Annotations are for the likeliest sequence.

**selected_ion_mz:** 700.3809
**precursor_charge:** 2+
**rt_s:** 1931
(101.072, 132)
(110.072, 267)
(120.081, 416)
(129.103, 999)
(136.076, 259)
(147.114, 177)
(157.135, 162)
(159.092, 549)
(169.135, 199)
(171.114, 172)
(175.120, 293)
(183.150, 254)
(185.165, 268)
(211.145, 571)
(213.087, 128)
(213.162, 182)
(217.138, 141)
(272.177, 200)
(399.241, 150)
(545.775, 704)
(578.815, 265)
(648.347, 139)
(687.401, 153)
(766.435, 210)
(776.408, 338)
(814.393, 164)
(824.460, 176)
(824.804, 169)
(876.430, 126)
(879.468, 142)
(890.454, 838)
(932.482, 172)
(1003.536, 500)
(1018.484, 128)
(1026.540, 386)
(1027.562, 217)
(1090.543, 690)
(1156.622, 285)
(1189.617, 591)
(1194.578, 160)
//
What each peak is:
147.114  y1
1090.543  y10
545.775  y10++
1189.617  y11
211.145  b2
129.103  y1-H2O
1026.540  y10-CH4SO
183.150  a2
Best candidate: LPVPMM[Oxidation]NILNGGK (weak); LPVPM[Oxidation]MNILNGGK (very weak)
Precursor neutral mass: 1398.747 Da

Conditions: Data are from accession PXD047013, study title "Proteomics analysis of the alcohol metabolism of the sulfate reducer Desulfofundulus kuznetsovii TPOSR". The origin of the sample is Desulfofundulus sp. TPOSR. Sample details: strain: TPOSR (DSM 110707); genome: GCF_011393055.1; material: cells; treatment: lactate (20 mM) as electron donor; time: mid-exponential phase. Proteolytic enzyme: trypsin. The instrument in this experiment was Orbitrap Exploris 480; ions were fragmented by HCD.